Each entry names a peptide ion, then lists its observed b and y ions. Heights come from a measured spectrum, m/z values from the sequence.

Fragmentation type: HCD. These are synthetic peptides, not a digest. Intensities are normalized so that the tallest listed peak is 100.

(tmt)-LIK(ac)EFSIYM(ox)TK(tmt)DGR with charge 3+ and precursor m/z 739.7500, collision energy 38
175.119	9	y1
232.140	100	y2
313.726	5	b3^2
343.254	32	b1
347.167	3	y3
352.716	13	y4^2
378.247	6	b4^2
403.240	7	y5^2
456.338	20	b2
495.297	8	b6^2
558.289	4	y7^2
626.444	18	b3
704.425	7	y4
731.882	3	y10^2
755.486	33	b4
805.473	3	y5
881.456	2	y12^2
902.555	12	b5
937.998	4	y13^2
989.587	19	b6
993.555	8	b12^2
1022.065	4	b13^2
1102.671	7	b7
1265.734	3	b8

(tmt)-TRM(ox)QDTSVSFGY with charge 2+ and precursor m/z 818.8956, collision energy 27
182.081	14	y1
239.103	30	y2
331.218	2	b1
386.171	18	y3
473.203	11	y4
487.319	4	b2
489.747	6	b6^2
533.263	23	b7^2
582.798	46	b8^2
626.314	100	b9^2
699.848	69	b10^2
728.359	86	b11^2
760.351	11	y7
762.413	3	b4
877.440	19	b5
978.488	4	b6
1065.520	8	b7
1164.588	23	b8
1251.620	19	b9
1398.688	4	b10
1455.710	4	b11

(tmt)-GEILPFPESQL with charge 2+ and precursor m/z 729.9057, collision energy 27
260.160	7	y2
347.193	9	y3
416.234	2	b2
529.318	10	b3
573.288	51	y5
642.402	62	b4
720.356	2	y6
739.455	4	b5
817.409	14	y7
886.524	100	b6
930.493	2	y8
1112.619	13	b8
1199.651	8	b9

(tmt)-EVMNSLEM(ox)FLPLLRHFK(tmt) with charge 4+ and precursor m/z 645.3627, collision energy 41
330.705	5	y3^2
359.213	39	b1
376.276	23	y1
380.580	2	y7^3
408.756	3	y4^2
458.281	68	b2
465.298	6	y5^2
521.840	7	y6^2
523.344	22	y2
570.366	100	y7^2
589.322	56	b3
626.908	20	y8^2
660.403	26	y3
700.442	20	y9^2
703.365	67	b4
773.960	3	y10^2
790.397	66	b5
816.504	3	y4
838.481	1	y11^2
903.481	12	b6
929.588	2	y5
1032.523	13	b7
1042.672	2	y6
1139.725	16	y7
1179.559	2	b8
1252.809	2	y8

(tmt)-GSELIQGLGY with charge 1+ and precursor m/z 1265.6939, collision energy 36
239.103	2	y2
287.192	5	b1
374.224	9	b2
503.266	99	b3
616.350	100	b4
729.434	37	b5
857.493	24	b6
914.514	21	b7
1027.599	4	b8
1084.620	2	b9

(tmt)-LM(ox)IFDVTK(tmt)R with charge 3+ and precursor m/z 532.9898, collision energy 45
175.119	53	y1
266.692	17	y2^2
317.216	6	y3^2
343.254	43	b1
366.750	100	y4^2
424.264	4	y5^2
490.290	15	b2
497.798	6	y6^2
532.377	1	y2
554.340	8	y7^2
603.374	6	b3
633.424	4	y3
732.493	9	y4
847.520	7	y5
865.469	3	b5
994.588	11	y6
1107.672	4	y7

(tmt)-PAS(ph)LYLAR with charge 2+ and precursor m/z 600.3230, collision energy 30
175.119	100	y1
246.156	34	y2
359.240	41	y3
398.260	24	b2
522.303	25	y4
635.388	61	y5
802.386	6	y6
841.406	25	b5
954.490	16	b6
1025.527	15	b7

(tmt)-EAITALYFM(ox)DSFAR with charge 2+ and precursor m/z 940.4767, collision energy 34
175.119	26	y1
246.156	4	y2
359.213	56	b1
393.224	7	y3
430.250	68	b2
480.257	100	y4
543.334	58	b3
595.283	8	y5
644.382	31	b4
715.419	43	b5
742.319	2	y6
828.503	53	b6
889.387	2	y7
991.566	30	b7
1052.451	4	y8
1138.635	7	b8
1165.535	3	y9
1236.572	2	y10
1400.697	3	b10
1450.703	1	y12

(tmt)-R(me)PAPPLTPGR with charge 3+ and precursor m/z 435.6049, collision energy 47
165.100	5	y3^2
175.119	67	y1
200.647	19	b1^2
232.140	10	y2
249.174	9	b2^2
284.692	62	b3^2
320.692	5	y6^2
329.193	65	y3
333.218	100	b4^2
381.745	28	b5^2
400.287	8	b1
430.241	25	y4
438.287	9	b6^2
497.340	4	b2
537.337	25	b8^2
543.325	18	y5
568.377	16	b3
640.378	42	y6
737.430	9	y7
808.468	2	y8
875.566	1	b6
905.520	5	y9

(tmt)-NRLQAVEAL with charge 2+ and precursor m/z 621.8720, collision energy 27
132.102	7	y1
203.139	11	y2
332.182	5	y3
344.213	1	b1
371.232	7	b4^2
406.751	7	b5^2
456.285	20	b6^2
500.314	3	b2
520.806	100	b7^2
556.325	90	b8^2
630.346	1	y6
741.457	2	b4
812.494	2	b5
911.562	6	b6
1040.605	5	b7
1111.642	1	b8

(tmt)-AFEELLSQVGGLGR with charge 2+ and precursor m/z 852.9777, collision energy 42
175.119	43	y1
232.140	14	y2
301.207	94	b1
345.224	7	y3
402.246	13	y4
448.276	35	b2
459.267	26	y5
558.336	15	y6
577.318	49	b3
686.394	9	y7
706.361	100	b4
773.426	25	y8
819.445	72	b5
886.510	19	y9
932.529	29	b6
999.595	23	y10
1019.561	12	b7
1128.637	18	y11
1147.620	5	b8
1246.688	2	b9
1257.680	11	y12
1303.710	2	b10
1360.731	2	b11
1404.748	15	y13
1530.837	5	b13

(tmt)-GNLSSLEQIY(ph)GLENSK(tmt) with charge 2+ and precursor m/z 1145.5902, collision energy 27
287.192	23	b1
376.276	100	y1
401.235	25	b2
463.308	55	y2
514.319	66	b3
577.351	75	y3
601.351	54	b4
688.383	45	b5
706.393	39	y4
801.467	61	b6
819.477	11	y5
876.499	54	y6
930.509	77	b7
1058.568	45	b8
1119.528	67	y7
1171.652	61	b9
1232.613	21	y8
1360.671	10	y9
1414.682	24	b10
1471.703	13	b11
1489.714	22	y10
1584.787	13	b12
1602.798	11	y11
1689.830	15	y12
1713.830	18	b13
1776.862	13	y13

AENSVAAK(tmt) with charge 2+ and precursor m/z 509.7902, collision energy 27
201.087	6	b2
315.130	7	b3
376.276	16	y1
402.162	8	b4
447.313	35	y2
501.230	5	b5
518.350	100	y3
572.267	2	b6
617.418	15	y4
704.450	7	y5
818.493	5	y6